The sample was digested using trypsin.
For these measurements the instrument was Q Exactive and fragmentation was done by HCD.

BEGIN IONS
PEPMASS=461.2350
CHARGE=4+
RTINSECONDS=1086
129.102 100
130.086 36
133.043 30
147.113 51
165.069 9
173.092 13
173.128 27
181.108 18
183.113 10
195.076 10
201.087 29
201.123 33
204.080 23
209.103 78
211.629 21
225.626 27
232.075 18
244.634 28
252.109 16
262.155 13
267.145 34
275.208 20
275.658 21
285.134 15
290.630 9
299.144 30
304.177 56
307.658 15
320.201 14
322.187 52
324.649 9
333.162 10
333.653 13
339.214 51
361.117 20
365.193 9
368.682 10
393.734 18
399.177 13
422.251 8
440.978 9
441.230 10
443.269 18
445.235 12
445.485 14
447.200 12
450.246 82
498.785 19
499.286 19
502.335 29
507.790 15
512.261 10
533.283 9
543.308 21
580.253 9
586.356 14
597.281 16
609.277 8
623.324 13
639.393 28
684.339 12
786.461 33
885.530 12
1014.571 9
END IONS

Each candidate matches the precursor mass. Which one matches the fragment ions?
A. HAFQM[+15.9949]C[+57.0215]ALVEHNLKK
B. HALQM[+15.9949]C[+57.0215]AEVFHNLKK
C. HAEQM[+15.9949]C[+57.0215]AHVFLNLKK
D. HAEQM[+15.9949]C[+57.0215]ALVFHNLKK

B = HALQM[+15.9949]C[+57.0215]AEVFHNLKK. Matched ions (b and y): 6 for A, 19 for B, 4 for C and 10 for D.

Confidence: 99%
Peaks accounted for:
* 129.10 = y1-H2O
* 130.09 = y1-NH3
* 133.04 = immonium C(cam)
* 147.11 = y1
* 173.09 = internal AE-CO
* 181.11 = a2
* 201.09 = internal AE
* 204.08 = internal C[+57.0215]A-CO
* 209.10 = b2
* 225.63 = b4++
* 232.08 = internal C[+57.0215]A
* 252.11 = internal HN
* 275.21 = y2
* 285.13 = internal FH
* 290.63 = b5-NH3++
* 299.14 = b5++
* 304.18 = b3-H2O
* 320.20 = y5++
* 322.19 = b3
* 361.12 = internal C[+57.0215]AE
* 365.19 = internal HNL
* 393.73 = y6++
* 399.18 = internal FHN
* 422.25 = a4
* 443.27 = y7++
* 445.24 = precursor-CH4SO++++
* 445.49 = precursor-CH4SO++++ iso1
* 450.25 = b4
* 498.79 = y8-H2O++
* 499.29 = y8-H2O++ iso1
* 502.34 = y4
* 507.79 = y8++
* 512.26 = internal FHNL
* 533.28 = b5-CH4SO
* 543.31 = y9++
* 580.25 = b5-NH3
* 597.28 = b5
* 623.32 = y10++
* 639.39 = y5
* 786.46 = y6
* 885.53 = y7
* 1014.57 = y8